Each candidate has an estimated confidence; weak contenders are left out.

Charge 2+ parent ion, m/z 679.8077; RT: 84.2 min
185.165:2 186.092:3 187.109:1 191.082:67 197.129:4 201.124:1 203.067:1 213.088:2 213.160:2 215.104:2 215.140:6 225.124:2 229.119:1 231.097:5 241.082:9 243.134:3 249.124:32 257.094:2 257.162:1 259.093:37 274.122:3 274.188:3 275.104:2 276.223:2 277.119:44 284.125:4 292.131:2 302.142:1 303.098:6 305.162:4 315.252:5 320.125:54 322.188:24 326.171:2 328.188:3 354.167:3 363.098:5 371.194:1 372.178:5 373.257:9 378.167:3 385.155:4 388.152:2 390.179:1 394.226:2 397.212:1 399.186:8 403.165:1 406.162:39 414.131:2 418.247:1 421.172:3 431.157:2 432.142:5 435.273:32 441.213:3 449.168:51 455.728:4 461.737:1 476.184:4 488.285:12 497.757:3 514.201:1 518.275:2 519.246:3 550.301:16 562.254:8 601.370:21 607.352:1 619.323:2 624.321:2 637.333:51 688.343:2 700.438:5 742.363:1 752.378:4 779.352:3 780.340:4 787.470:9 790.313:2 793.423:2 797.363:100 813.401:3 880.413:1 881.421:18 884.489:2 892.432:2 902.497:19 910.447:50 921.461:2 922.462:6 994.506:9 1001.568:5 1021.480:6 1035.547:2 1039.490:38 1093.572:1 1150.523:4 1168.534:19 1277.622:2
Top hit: [Carbamyl]-FEELC[Carbamidomethyl]SDLFR
Confidence: 99%
Elemental formula: C59H87N15O20S | Calculated mass: 1357.5973 Da | Explained intensity: 66% | Cleavages seen: 8 of 9 | Observed mass: 1357.601 Da
Ions assigned: 191.082 b1 | 201.124 internal-DL-CO | 203.067 internal-SD | 215.140 internal-EL-CO | 225.124 internal-EL-H2O | 229.119 internal-DL | 231.097 internal-EE-CO | 241.082 internal-EE-H2O | 243.134 internal-EL | 259.093 internal-EE | 274.122 internal-LC[Carbamidomethyl] | 292.131 a2 | 305.162 y2-NH3 | 320.125 b2 | 322.188 y2 | 354.167 internal-EEL-H2O | 363.098 internal-C[Carbamidomethyl]SD | 372.178 internal-EEL | 385.155 internal-ELC[Carbamidomethyl]-H2O | 390.179 y6-H2O++ | 399.186 y6++ | 403.165 internal-ELC[Carbamidomethyl] | 418.247 y3-NH3 | 421.172 a3 | 431.157 b3-H2O | 435.273 y3 | 449.168 b3 | 455.728 y7++ | 476.184 internal-LC[Carbamidomethyl]SD | 550.301 y4 | 562.254 b4 | 619.323 y5-H2O | 637.333 y5 | 779.352 y6-H2O | 780.340 y6-NH3 | 797.363 y6 | 892.432 y7-H2O | 910.447 y7 | 1021.480 y8-H2O | 1039.490 y8 | 1150.523 y9-H2O | 1168.534 y9

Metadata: Sample species: Homo sapiens. Sample details: strain: BT-474; material: cultured breast cancer cells; extract: full proteome, hydrophilic strong anion exchange fractionation; fraction: 21. Proteins were cut into peptides with trypsin. Note that fragmentation was by HCD.